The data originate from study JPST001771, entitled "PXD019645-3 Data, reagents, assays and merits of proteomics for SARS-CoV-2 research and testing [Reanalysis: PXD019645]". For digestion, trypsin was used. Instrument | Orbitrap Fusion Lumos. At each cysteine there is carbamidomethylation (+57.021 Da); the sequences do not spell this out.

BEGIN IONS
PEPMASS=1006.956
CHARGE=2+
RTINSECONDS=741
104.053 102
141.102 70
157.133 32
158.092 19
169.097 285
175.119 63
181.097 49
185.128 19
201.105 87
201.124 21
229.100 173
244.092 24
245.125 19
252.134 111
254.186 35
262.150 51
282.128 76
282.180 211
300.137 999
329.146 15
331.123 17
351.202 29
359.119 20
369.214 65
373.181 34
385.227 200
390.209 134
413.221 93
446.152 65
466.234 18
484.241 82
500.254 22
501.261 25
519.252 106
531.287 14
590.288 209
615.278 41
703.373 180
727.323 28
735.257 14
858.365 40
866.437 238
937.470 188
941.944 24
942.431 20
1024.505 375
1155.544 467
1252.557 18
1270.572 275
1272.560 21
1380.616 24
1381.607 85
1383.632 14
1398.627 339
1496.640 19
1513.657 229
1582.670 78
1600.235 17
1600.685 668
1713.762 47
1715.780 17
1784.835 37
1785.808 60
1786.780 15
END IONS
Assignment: MPAISDQDMSAYLAEQSR
Est. probability: 99%
Theoretical neutral mass: 2011.8979 Da
Bond coverage: 16 of 17
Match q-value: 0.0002
Precursor neutral mass: 2011.897 Da
What each peak is: 104.053 -> immonium M | 141.102 -> internal-PA-CO | 157.133 -> internal-AI-CO | 158.092 -> y1-NH3 | 169.097 -> internal-PA | 175.119 -> y1 | 185.128 -> internal-AI | 201.105 -> a2 | 201.124 -> internal-IS | 229.100 -> b2 | 244.092 -> internal-DQ | 245.125 -> y2-NH3 | 262.150 -> y2 | 282.128 -> b3-H2O | 282.180 -> internal-PAI | 300.137 -> b3 | 329.146 -> internal-AEQ | 331.123 -> internal-SDQ | 359.119 -> internal-DQD | 369.214 -> internal-PAIS | 373.181 -> y3-NH3 | 385.227 -> a4 | 390.209 -> y3 | 413.221 -> b4 | 446.152 -> internal-SDQD | 484.241 -> internal-PAISD | 500.254 -> b5 | 519.252 -> y4 | 590.288 -> y5 | 615.278 -> b6 | 703.373 -> y6 | 858.365 -> b8 | 866.437 -> y7 | 937.470 -> y8 | 1024.505 -> y9 | 1155.544 -> y10 | 1252.557 -> y11-H2O | 1270.572 -> y11 | 1380.616 -> y12-H2O | 1381.607 -> y12-NH3 | 1398.627 -> y12 | 1496.640 -> y13-NH3 | 1513.657 -> y13 | 1582.670 -> y14-H2O | 1600.685 -> y14 | 1713.762 -> y15